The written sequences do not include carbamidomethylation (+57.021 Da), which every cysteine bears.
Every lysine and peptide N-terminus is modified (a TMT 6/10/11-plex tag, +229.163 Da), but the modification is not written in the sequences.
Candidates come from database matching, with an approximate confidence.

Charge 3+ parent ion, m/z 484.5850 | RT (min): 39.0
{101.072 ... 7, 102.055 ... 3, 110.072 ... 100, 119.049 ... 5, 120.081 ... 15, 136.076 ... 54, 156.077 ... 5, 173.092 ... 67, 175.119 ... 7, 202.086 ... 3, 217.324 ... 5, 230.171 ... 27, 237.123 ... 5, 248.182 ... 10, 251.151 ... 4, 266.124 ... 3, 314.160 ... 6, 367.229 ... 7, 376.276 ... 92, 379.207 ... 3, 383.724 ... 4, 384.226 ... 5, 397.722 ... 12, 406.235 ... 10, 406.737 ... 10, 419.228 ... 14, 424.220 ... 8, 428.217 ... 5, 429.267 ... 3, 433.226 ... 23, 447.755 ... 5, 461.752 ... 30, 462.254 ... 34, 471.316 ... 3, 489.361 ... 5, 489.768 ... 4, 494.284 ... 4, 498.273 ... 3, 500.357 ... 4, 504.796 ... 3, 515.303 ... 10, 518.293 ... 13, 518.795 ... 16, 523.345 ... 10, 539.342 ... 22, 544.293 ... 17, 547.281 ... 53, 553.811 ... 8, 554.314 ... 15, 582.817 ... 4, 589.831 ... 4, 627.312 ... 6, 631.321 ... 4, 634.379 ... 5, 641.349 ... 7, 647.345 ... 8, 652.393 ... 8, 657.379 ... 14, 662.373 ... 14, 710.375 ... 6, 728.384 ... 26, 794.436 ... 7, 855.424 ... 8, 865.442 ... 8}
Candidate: TYFSHIDVSPG (high, 99%)
Elemental formula: C64[13C]4H99N14[15N]O20; Calculated monoisotopic mass: 1450.7295 Da; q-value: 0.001; Observed mass: 1450.733 Da; Order taken from the database: T1-Y2, V8-S9, P10-G11
Fragment ions:
immonium H: 110.072
y2+: 173.092
immonium Y: 136.076
b7++: 547.281
cleaved tag: 230.171
b4+: 728.384
b5++: 433.226
immonium F: 120.081
b5+: 865.442
b5-H2O++: 424.220
b3+: 641.349
b4-H2O+: 710.375
b6++: 489.768
internal HI: 251.151
b2+: 494.284
b9-H2O++: 631.321

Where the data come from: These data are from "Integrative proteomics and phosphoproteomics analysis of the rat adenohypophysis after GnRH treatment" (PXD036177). The sample was prepared from Rattus norvegicus. Enzymatic digestion was performed using trypsin. Peptides were fragmented with HCD and the spectra were recorded on Q Exactive HF.